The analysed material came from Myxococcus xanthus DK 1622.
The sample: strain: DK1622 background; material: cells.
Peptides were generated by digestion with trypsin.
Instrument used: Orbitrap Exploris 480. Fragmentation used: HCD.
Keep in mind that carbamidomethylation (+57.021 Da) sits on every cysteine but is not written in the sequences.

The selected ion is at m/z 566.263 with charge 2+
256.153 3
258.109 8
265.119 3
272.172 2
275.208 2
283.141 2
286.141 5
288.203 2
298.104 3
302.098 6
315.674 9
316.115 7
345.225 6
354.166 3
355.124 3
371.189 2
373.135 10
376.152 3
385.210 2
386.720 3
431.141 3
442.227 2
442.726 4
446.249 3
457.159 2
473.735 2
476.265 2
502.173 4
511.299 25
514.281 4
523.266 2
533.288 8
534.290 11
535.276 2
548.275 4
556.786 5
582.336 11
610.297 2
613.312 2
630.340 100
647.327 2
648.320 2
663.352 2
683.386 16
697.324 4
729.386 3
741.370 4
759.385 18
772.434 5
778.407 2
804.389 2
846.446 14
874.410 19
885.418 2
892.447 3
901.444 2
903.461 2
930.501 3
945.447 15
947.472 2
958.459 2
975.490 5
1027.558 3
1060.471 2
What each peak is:
b3	258.109
y2	288.203
internal ADE-H2O	298.104
internal DAD	302.098
y6++	315.674
internal ADE	316.115
y3	345.225
b4-H2O	355.124
y7-H2O++	371.189
b4	373.135
internal DADE	431.141
y4	476.265
y5	533.288
y6-NH3	613.312
y6	630.340
y7-H2O	741.370
y7	759.385
y8	874.410
y9	945.447
y10	1060.471
Best candidate: ADADEPGMGIR
Certainty: very likely, 90%
Next best: none
Molecular formula: C45H74N14O18S | Matched intensity: 55% | Backbone bonds with an ion: 9 of 10 | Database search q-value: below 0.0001 | Protein match: PilZ domain-containing protein (MXAN_2528, Q1D9C6) | Residues: 81-91 | Taxon: Myxococcus xanthus